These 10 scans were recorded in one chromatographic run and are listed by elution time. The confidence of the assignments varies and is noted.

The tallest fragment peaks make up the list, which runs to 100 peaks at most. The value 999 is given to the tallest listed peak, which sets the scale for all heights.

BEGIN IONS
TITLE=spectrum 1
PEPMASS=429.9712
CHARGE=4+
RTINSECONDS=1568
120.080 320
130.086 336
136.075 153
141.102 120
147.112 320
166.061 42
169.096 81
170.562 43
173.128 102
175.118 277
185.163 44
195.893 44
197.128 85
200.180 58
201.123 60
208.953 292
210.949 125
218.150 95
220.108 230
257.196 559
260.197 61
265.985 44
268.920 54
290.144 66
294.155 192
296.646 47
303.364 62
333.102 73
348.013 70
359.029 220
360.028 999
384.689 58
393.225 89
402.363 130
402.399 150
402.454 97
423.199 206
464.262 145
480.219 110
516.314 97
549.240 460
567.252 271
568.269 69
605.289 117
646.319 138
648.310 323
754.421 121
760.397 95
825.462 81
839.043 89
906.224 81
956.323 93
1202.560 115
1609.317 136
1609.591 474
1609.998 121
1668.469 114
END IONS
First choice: (+57.02)-VHEGSVEPATHNALAK (fair, 65%) / VH(+57.02)EGSVEPATHNALAK (speculative, 5%)
These differ only in where the modification sits.
Interpreted peaks (top candidate):
ion	m/z
b5-H2O	549.240
y1-NH3	130.086
b6-H2O	648.310
y1	147.112
b5	567.252
b3	423.199
b2	294.155
y7	754.421
b4	480.219
y5	516.314
y2	218.150
y8	825.462
y2-NH3	201.123

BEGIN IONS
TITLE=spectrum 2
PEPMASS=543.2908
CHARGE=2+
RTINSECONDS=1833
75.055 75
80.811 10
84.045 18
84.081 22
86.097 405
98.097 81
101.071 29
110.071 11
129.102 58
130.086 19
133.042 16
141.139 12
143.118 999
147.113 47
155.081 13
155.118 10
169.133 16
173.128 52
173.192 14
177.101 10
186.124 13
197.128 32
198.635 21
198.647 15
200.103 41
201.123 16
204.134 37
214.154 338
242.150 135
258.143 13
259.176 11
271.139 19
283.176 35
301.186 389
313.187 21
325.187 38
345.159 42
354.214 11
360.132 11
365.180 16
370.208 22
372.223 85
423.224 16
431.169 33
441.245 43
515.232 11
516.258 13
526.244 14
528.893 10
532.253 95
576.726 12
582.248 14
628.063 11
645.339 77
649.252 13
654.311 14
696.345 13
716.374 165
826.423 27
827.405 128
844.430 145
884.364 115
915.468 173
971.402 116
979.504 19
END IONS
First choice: (+57.02)-IAQAIC(+57.02)APGK (good, 85%)
Calculated mass: 1084.5699 Da
Source protein: Fructose-bisphosphate aldolase (P53442)
Interpreted peaks:
ion	m/z
a1	143.118
Imm-L/I	86.097
y3	301.186
a2	214.154
y9	915.468
y7	716.374
y8	844.430
b2	242.150
y8-NH3	827.405
y5	532.253
y4	372.223
y6	645.339
y1-H2O	129.102
y1	147.113
b4	441.245
AIC(+57.02) internal	345.159
AQ internal	200.103
y2	204.134
y3-H2O	283.176
Imm-Q	101.071
Imm-K-NH3	84.081
b3	370.208
QAI internal	313.187
AQA internal	271.139
y1-NH3	130.086
Imm-Q-NH3	84.045
Imm-C(cam)	133.042
PG internal	155.081
y2-H2O	186.124
b6-H2O	696.345
y4-H2O	354.214
y5-NH3	515.232

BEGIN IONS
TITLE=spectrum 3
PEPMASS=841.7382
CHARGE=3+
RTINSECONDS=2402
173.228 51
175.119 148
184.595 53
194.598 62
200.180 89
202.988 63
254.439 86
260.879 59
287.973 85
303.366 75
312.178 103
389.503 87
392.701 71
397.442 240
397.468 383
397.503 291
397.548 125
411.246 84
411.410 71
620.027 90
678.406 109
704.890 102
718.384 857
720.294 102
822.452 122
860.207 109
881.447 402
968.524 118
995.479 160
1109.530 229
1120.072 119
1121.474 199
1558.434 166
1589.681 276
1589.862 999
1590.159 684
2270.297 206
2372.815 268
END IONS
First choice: VKVEGTN(+0.98)GGTQDNLNNYGSTQGLR (tentative, 45%) / VKVEGTNGGTQDN(+0.98)LNNYGSTQGLR (speculative, 10%)
Interpreted peaks (top candidate):
ion	m/z
y7	718.384
y8	881.447
y10	1109.530
y9	995.479
y1	175.119

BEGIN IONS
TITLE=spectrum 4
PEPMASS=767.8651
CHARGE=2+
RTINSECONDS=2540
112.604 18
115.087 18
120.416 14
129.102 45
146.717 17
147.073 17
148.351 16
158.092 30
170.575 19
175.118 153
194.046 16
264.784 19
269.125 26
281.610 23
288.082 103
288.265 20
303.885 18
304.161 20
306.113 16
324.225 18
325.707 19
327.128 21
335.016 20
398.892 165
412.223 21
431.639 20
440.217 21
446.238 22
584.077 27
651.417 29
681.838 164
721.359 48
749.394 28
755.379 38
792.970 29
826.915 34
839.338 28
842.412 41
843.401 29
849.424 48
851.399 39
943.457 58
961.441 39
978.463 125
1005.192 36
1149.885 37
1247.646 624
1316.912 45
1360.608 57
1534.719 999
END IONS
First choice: (+57.02)-DDLREQFQAAER (good, 85%)
Calculated mass: 1533.7172 Da
Interpreted peaks:
ion	m/z
precursor	1534.719
y10	1247.646
y11++	681.838
y1	175.118
y8	978.463
b2	288.082
b11	1360.608
y7	849.424
y6	721.359
b7	961.441
y1-NH3	158.092
y4	446.238
y2	304.161

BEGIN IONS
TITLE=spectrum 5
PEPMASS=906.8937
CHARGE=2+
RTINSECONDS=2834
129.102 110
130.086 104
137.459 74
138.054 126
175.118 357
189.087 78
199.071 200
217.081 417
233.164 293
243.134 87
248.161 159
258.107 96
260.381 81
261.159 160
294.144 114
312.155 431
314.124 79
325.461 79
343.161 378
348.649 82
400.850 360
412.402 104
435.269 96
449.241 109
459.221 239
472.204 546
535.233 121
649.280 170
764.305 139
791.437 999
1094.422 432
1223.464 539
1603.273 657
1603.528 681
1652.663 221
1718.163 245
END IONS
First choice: ESIFLESNEDNN(+0.98)GDTK (fair, 80%)
Interpreted peaks:
ion	m/z
y11	1223.464
y10	1094.422
b3-H2O	312.155
b2	217.081
b4-H2O	459.221
b2-H2O	199.071
y6	649.280
y2	248.161
y7	764.305
y5	535.233
y1-H2O	129.102
y1-NH3	130.086
a2	189.087

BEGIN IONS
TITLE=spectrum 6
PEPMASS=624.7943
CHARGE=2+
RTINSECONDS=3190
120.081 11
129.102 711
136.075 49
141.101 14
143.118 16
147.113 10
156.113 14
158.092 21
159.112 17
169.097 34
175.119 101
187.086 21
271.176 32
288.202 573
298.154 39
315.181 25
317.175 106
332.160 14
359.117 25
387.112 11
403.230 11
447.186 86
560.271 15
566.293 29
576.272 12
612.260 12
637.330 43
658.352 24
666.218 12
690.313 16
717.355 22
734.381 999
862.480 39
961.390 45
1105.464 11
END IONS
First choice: C(+39.99)GWKPAYDIR (fair, 70%)
Interpreted peaks:
ion	m/z
y6	734.381
y2	288.202
y1	175.119
PAYD internal	447.186
Imm-Y	136.075
b8	961.390
y5	637.330
y7	862.480
PA internal	169.097
y2-NH3	271.176
y4	566.293
WK internal	315.181
a3	359.117
y6-NH3	717.355
y1-NH3	158.092
PAYDI internal	560.271
PA-CO internal	141.101
PAY internal	332.160
b5	612.260
b3	387.112
y3	403.230

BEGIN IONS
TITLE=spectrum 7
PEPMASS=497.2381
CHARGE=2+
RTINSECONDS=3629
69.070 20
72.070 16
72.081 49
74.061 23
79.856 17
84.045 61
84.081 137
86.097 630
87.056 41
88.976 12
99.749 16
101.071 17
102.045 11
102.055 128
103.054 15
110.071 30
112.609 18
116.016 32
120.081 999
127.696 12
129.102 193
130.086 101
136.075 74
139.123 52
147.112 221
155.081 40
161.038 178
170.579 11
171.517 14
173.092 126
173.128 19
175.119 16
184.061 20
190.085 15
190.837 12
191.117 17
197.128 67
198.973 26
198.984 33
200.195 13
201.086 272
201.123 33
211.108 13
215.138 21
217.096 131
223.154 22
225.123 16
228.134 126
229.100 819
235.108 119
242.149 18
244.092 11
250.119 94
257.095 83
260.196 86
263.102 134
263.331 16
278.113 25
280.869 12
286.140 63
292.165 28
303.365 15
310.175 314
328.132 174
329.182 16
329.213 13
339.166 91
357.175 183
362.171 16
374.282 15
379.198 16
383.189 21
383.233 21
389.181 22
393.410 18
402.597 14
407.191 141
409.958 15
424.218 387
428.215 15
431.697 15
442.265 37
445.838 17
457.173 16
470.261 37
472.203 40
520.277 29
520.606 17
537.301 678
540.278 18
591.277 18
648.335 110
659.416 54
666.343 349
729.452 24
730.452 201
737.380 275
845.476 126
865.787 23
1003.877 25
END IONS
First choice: C(+39.99)IAEINYK (fair, 75%)
Interpreted peaks:
ion	m/z
a2	229.100
y4	537.301
Imm-L/I	86.097
y3	424.218
y5	666.343
y2	310.175
y6	737.380
AE internal	201.086
y1	147.112
y1-H2O	129.102
EIN internal	357.175
b3	328.132
y3-NH3	407.191
Imm-K-NH3	84.081
Imm-E	102.055
AE-CO internal	173.092
IN internal	228.134
y5-H2O	648.335
y1-NH3	130.086
NY-CO internal	250.119
EIN-H2O internal	339.166
b2	257.095
Imm-Y	136.075
Imm-E-H2O	84.045
Imm-N	87.056
a1	116.016
y4-NH3	520.277
y2-H2O	292.165
NY internal	278.113
b4	457.173
AEIN internal	428.215

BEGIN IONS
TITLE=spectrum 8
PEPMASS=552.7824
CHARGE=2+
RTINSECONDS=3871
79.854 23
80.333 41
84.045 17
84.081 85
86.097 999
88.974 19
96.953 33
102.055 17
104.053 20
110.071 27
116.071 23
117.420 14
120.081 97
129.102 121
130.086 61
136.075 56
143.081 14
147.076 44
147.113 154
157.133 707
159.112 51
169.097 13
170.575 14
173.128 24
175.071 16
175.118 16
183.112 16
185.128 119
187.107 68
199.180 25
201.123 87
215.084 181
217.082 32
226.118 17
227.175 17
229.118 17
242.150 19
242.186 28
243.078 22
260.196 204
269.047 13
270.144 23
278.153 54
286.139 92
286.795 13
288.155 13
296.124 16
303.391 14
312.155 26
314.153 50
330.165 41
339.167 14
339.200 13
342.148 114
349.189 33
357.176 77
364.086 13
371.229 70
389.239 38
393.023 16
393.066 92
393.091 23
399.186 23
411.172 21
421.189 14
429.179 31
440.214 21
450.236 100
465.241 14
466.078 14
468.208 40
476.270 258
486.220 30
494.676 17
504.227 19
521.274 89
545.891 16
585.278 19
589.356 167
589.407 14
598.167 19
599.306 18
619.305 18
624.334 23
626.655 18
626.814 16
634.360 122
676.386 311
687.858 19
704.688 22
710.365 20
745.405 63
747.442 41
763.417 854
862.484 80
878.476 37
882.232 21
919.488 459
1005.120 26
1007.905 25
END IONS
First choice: C(+39.99)VVSSISELK (fair, 75%)
Interpreted peaks:
ion	m/z
Imm-L/I	86.097
y7	763.417
y6	676.386
y4	476.270
y2	260.196
a2	215.084
y5	589.356
y1	147.113
y1-H2O	129.102
b3	342.148
SI internal	201.123
Imm-K-NH3	84.081
y8	862.484
y3-H2O	371.229
VS internal	187.107
y7-H2O	745.405
y1-NH3	130.086
VS-CO internal	159.112
a3	314.153
SS-CO internal	147.076
ISE internal	330.165
y3	389.239
SE internal	217.082
b4	429.179
y2-H2O	242.186
ISE-H2O internal	312.155
SI-CO internal	173.128
SSI-H2O internal	270.144
b2	243.078
b4-H2O	411.172
Imm-E	102.055
Imm-E-H2O	84.045
SI-H2O internal	183.112
SS internal	175.071
SSI internal	288.155
VS-H2O internal	169.097

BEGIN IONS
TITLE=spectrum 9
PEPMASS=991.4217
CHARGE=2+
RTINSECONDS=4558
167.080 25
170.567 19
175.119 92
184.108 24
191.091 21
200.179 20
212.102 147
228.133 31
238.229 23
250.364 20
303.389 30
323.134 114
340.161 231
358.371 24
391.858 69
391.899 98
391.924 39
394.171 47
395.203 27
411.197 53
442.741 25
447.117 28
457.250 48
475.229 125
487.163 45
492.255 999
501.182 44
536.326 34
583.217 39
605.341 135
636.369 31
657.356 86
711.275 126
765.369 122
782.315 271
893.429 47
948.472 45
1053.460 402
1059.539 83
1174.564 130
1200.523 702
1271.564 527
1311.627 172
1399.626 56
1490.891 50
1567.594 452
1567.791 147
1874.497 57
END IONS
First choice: C(+57.02)IDPN(-17.03)QAFC(+57.02)QC(+57.02)LPGYR (fair, 70%)
Interpreted peaks:
ion	m/z
y4	492.255
y9	1200.523
y10	1271.564
y8	1053.460
b7	782.315
y5	605.341
b6	711.275
y4-NH3	475.229
y6	765.369
PN(-17.03)Q internal	323.134
y1	175.119
y11	1399.626
PN(-17.03)QA internal	394.171
y7	893.429
b5	583.217
y3	395.203

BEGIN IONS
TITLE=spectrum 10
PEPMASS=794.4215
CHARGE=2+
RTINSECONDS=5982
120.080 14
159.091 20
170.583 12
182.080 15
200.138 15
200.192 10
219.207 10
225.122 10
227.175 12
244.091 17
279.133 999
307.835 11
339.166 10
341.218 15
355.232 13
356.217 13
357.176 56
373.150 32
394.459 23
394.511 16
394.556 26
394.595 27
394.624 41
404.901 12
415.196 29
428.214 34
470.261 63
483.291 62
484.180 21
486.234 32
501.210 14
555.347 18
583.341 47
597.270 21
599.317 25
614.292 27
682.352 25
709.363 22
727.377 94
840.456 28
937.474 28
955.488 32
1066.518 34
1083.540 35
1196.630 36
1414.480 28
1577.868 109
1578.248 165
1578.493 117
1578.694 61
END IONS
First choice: LQADWLLENIIPY (good, 95%)
Calculated mass: 1586.8344 Da
Interpreted peaks:
ion	m/z
y2	279.133
b6	727.377
LLEN internal	470.261
LEN internal	357.176
b10	1196.630
b9	1083.540
b9-NH3	1066.518
b4	428.214
ADW internal	373.150
ADWL internal	486.234
DWL internal	415.196
b7	840.456
b5	614.292
b6-H2O	709.363
b5-NH3	597.270
Imm-W	159.091
EN internal	244.091
NII internal	341.218
y1	182.080
QADW internal	501.210
LLE internal	356.217
LL internal	227.175
LEN-H2O internal	339.166
b2-NH3	225.122

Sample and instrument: Source species: Schistosoma mansoni. Conditions of this sample: material: esophageal fragment of adult worm; time: adult, 45 days after mouse infection. Proteolysis: trypsin. The instrument used was Q Exactive HF.